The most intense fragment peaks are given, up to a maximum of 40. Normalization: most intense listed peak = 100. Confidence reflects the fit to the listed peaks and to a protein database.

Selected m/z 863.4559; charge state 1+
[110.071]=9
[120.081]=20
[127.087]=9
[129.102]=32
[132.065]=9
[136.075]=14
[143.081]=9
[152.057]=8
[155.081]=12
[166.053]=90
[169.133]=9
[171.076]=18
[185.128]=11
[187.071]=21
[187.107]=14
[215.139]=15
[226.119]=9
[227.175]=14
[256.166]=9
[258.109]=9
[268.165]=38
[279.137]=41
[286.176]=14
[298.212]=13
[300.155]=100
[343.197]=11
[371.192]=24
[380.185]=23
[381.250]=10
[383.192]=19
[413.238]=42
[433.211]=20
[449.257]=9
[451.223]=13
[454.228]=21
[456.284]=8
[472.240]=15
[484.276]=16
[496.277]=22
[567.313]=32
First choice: DAILATLM[Oxidation]
Certainty: 99%
Other possibilities: nothing close
Mods: oxidation on M8
Formula: C37H66N8O13S
Precursor error: +1.9 ppm
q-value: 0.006
Protein match: Eukaryotic translation initiation factor 3 subunit D (EIF3D, O15371)
Residues the ladder does not order: D1-A2
Peak labels: 166.053 is y1, 279.137 is y2, 380.185 is y3, 451.223 is y4, 187.071 is b2, 300.155 is b3, 413.238 is b4, 484.276 is b5, 215.139 is y2-CH4SO, 433.211 is y4-H2O, 567.313 is b6-H2O, 456.284 is a5, 185.128 is int. AI, 227.175 is int. IL, 268.165 is int. LAT-H2O, 286.176 is int. LAT, 298.212 is int. AIL

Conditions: The sample under study is from Homo sapiens. Conditions of this sample: extract: HLA-I bound peptides (immunoprecipitation). Sample preparation did not include digestion with a protease. Peptides were fragmented with HCD and the spectra were recorded on Orbitrap Fusion Lumos.